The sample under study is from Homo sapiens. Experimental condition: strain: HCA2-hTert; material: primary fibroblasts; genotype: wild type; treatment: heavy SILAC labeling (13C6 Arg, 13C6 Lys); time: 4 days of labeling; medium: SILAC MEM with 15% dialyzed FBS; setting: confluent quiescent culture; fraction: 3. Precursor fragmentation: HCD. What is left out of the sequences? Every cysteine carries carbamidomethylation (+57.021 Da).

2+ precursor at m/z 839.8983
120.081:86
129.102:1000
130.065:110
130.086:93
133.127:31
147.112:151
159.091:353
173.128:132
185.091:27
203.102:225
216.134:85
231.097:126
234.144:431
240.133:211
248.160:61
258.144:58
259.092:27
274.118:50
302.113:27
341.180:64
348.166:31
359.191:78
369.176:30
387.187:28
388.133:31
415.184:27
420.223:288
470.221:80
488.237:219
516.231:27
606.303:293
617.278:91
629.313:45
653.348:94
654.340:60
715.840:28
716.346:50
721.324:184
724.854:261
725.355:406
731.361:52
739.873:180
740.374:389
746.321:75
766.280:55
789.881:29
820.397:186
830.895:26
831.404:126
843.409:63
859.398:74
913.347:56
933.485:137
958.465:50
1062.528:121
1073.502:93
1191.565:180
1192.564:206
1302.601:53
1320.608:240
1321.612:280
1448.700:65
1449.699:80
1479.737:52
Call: TEKEEEIVDWWSK - near certain
Modified residues: none; Formula: C76H111N17O26; Calculated monoisotopic mass: 1677.7886 Da; Organism: Homo sapiens; Observed mass: 1677.782 Da
Peak labels:
| m/z | ion |
|---|---|
| 129.102 | y1-H2O |
| 130.086 | y1-NH3 |
| 147.112 | y1 |
| 159.091 | Imm-W |
| 203.102 | a2 |
| 216.134 | y2-H2O |
| 231.097 | b2 |
| 234.144 | y2 |
| 240.133 | internal-EK-H2O |
| 258.144 | internal-EK |
| 259.092 | internal-EE |
| 274.118 | internal-WS |
| 302.113 | internal-DW |
| 341.180 | b3-H2O |
| 359.191 | b3 |
| 369.176 | internal-EKE-H2O |
| 387.187 | internal-EKE |
| 388.133 | internal-EEE |
| 420.223 | y3 |
| 470.221 | b4-H2O |
| 488.237 | b4 |
| 516.231 | internal-EKEE |
| 606.303 | y4 |
| 617.278 | b5 |
| 715.840 | y11-H2O^2 |
| 716.346 | y11-NH3^2 |
| 721.324 | y5 |
| 724.854 | y11^2 |
| 725.355 | y11^2 isotope |
| 746.321 | b6 |
| 820.397 | y6 |
| 830.895 | prec-H2O^2 |
| 831.404 | a7 |
| 859.398 | b7 |
| 933.485 | y7 |
| 958.465 | b8 |
| 1062.528 | y8 |
| 1073.502 | b9 |
| 1191.565 | y9 |
| 1192.564 | y9 isotope |
| 1302.601 | y10-H2O |
| 1320.608 | y10 |
| 1321.612 | y10 isotope |
| 1448.700 | y11 |
| 1449.699 | y11 isotope |